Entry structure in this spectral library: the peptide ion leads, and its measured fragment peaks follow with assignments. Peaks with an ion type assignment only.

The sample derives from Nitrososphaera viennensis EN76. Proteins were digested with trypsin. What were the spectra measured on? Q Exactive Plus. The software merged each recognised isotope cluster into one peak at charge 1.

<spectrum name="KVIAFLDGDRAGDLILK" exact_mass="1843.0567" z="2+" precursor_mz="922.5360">
<mz>129.102 130.086 147.113 200.175 228.170 260.197 323.244 341.254 373.280 412.290 486.364 559.359 672.445 787.470 808.951 885.547 913.537 1057.600 1172.634 1285.694 1432.779 1471.785 1503.800 1584.871 1616.912 1697.951 1844.066</mz>
<rel_int>0.368 0.052 0.134 0.027 0.022 0.282 0.025 0.087 0.041 0.048 0.120 0.057 0.031 0.098 0.030 0.065 0.024 0.217 0.099 0.082 0.127 0.135 0.105 0.196 0.073 0.107 1.000</rel_int>
<assignment>"y1-H2O+" "y1-NH3+" "y1+" "a2+" "b2+" "y2+" "b3-H2O+" "b3+" "y3+" "b4+" "y4+" "b5+" "b6+" "b7+" "y15++" "y8+" "precursor-H2O++" "y10+" "y11+" "y12+" "y13+" "b14+" "y14+" "b15+" "y15+" "b16+" "precursor+"</assignment>
</spectrum>
Estimated probability: 0.99

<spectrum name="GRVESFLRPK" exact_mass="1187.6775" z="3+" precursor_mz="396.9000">
<mz>84.081 86.097 102.055 120.081 197.104 214.130 244.165 400.268 442.243 501.278 511.268 513.350 529.274 660.417</mz>
<rel_int>0.349 0.176 0.096 1.000 0.130 0.068 0.094 0.221 0.255 0.078 0.091 0.494 0.359 0.134</rel_int>
<assignment>"imm K-NH3" "imm L/I" "imm E" "imm F" "b2-NH3+" "b2+" "y2+" "y3+" "b4+" "a5+" "b5-H2O+" "y4+" "b5+" "y5+"</assignment>
</spectrum>
Estimated probability: 0.99